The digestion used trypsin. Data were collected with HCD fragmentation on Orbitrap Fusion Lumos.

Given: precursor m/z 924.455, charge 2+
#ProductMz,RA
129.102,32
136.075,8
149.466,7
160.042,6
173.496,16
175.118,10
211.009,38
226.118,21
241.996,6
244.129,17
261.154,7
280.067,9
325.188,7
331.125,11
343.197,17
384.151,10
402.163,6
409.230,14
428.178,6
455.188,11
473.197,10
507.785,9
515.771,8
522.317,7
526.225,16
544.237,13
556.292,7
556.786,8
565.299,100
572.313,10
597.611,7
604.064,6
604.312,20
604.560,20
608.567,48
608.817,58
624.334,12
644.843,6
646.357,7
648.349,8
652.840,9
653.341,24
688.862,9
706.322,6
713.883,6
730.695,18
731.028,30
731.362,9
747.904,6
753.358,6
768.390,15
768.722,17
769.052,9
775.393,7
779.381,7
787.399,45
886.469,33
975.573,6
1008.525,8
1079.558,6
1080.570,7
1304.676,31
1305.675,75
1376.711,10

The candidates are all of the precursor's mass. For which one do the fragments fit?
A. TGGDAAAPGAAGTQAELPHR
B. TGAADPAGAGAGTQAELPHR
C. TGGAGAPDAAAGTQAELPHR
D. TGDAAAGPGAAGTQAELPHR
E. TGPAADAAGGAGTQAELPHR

A (TGGDAAAPGAAGTQAELPHR). Matching b and y ions: 12 for A, 6 for B, 5 for C, 9 for D and 5 for E.

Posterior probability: 99%
Ion assignments: 175.118 (y1), 409.230 (y3), 522.317 (y4), 1008.525 (y9), 1079.558 (y10), 604.312 (y12++), 1304.676 (y13), 652.840 (y13++), 331.125 (b4), 402.163 (b5), 473.197 (b6), 544.237 (b7), 384.151 (b5-H2O), 455.188 (b6-H2O), 526.225 (b7-H2O), 1080.570 (y10 iso1)